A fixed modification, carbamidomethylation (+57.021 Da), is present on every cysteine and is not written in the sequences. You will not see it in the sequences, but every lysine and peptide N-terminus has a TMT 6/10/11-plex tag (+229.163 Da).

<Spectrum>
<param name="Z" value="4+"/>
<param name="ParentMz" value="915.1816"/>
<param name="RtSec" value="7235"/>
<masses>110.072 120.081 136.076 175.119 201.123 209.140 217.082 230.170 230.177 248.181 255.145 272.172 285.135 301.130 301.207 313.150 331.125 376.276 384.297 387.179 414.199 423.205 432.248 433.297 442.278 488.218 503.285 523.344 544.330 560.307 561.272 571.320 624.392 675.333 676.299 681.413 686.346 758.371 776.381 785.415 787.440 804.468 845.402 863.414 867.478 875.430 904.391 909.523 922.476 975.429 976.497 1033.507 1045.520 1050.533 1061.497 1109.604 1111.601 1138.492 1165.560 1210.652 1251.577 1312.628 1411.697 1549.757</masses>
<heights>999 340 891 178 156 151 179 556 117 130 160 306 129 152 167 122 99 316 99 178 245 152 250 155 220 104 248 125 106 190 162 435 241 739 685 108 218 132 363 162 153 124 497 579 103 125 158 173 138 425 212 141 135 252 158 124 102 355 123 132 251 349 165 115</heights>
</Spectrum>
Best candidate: AMAGDTSLSENYAFAGMYHVFDQHVDEAVPR, probability 99%
Modifications: only the fixed ones; Precursor mass error: +2.9 ppm; Matched intensity: 63%; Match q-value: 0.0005; Protein match: WD repeat-containing protein 13 (WDR13, Q9H1Z4); Precursor neutral mass: 3656.697 Da; Order not shown by the fragments: S9-H19, A28-V29
Fragment assignments:
110.07,H immonium
120.08,F immonium
136.08,Y immonium
175.12,y1
201.12,int SL
217.08,int DT
230.17,cleaved tag
255.15,y2-NH3
272.17,y2
301.13,int YH
301.21,b1
331.13,int SEN
432.25,b2
442.28,y4
503.29,b3
560.31,b4
571.32,y5
675.33,b5
686.35,y6
758.37,b6-H2O
776.38,b6
785.42,y7
845.40,b7-H2O
863.41,b7
922.48,y8
976.50,b8
1033.51,y9-NH3
1045.52,b9-H2O
1050.53,y9
1165.56,y10
1312.63,y11
1411.70,y12
Likely co-fragmented peptide: ESDDPMAYIHFTAEGEVTFK, charge 3, m/z 915.79; its peaks: y1 376.28, y2 523.34, b3 561.27, y3 624.39, b4 676.30, b6 904.39, y6 909.52, b7 975.43, y8 1109.60, b8 1138.49, y9 1210.65, b9 1251.58

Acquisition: The sample derives from Homo sapiens. Sample details: run type: fraction series; material: cells; fraction: 4. Protease used: trypsin. Data were collected with HCD fragmentation on Q Exactive HF.